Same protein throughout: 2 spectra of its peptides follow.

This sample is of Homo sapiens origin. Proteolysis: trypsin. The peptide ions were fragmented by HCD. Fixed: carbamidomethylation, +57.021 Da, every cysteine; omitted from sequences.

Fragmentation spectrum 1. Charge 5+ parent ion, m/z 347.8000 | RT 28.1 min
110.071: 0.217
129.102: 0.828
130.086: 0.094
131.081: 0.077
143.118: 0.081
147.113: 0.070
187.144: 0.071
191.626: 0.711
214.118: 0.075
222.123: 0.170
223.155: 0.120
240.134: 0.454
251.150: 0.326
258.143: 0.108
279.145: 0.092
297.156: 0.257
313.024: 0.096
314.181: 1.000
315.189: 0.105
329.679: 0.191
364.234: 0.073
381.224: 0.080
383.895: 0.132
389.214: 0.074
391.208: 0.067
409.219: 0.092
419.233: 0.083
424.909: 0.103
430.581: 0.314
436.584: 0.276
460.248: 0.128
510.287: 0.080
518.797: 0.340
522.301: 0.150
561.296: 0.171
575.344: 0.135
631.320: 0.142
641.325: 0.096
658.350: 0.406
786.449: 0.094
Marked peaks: 147.113 is y_1 +K, 389.214 is y_3 +NQ, 460.248 is y_4 +A, 561.296 is y_5 +T, 658.350 is y_6 +P, 329.679 is y_6^2, 786.449 is y_7 +K, 518.797 is y_9^2 +HL, 575.344 is y_10^2 +L, 383.895 is y_10^3, 436.584 is y_12^3 +GT, 258.143 is b_2 +EK, 129.102 is y_1-18, 130.086 is y_1-17, 641.325 is y_6-17, 510.287 is y_9-17^2, 240.134 is b_2-18, 297.156 is b_3-18, 223.155 is int(LH-28), 251.150 is int(LH), 364.234 is int(LHL), 409.219 is int(GTLH), 110.071 is immonium H
Likeliest peptide: EKGIGTLHLKPTANQK [fairly confident, 90%]

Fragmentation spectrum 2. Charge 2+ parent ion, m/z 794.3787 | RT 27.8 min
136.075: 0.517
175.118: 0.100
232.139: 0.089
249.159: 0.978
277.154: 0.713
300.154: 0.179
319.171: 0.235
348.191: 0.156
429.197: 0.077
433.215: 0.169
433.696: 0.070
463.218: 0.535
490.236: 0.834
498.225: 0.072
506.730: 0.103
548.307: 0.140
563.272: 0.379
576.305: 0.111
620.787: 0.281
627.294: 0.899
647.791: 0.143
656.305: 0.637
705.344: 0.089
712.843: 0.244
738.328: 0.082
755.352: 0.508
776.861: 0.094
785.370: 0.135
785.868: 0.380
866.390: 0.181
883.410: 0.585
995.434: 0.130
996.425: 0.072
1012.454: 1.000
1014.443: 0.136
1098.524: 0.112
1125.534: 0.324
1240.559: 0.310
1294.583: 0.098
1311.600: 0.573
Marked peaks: 175.118 is y_1 +R, 232.139 is y_2 +G, 319.171 is y_3 +S, 433.215 is y_4 +N, 490.236 is y_5 +G, 627.294 is y_6 +H, 755.352 is y_7 +Q, 883.410 is y_8 +Q, 1012.454 is y_9 +E, 506.730 is y_9^2, 1125.534 is y_10 +I, 563.272 is y_10^2, 1240.559 is y_11 +N(+0.98), 620.787 is y_11^2, 1311.600 is y_12 +A, 656.305 is y_12^2, 712.843 is y_13^2 +L, 277.154 is b_2 +YL, 348.191 is b_3 +A, 463.218 is b_4 +N(+0.98), 576.305 is b_5 +I, 705.344 is b_6 +E, 1098.524 is b_9 +QQH, 738.328 is y_7-17, 866.390 is y_8-17, 433.696 is y_8-17^2, 995.434 is y_9-17, 1294.583 is y_12-17, 647.791 is y_12-17^2, 249.159 is a_2, 548.307 is a_5, 785.370 is precursor-18^2, 785.868 is precursor-17^2, 300.154 is int(LAN(+0.98)), 429.197 is int(AN(+0.98)IE), 136.075 is immonium Y
Likeliest peptide: YLAN(+0.98)IEQQHGNSGR [confident, 99%]

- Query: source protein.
  Nuclear pore complex protein Nup50 (NUP50, Q9UKX7).

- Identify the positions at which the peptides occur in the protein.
  YLANIEQQHGNSGR (193-206), EKGIGTLHLKPTANQK (375-390).

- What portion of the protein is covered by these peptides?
  Sequence coverage: 30/468 residues, 6%.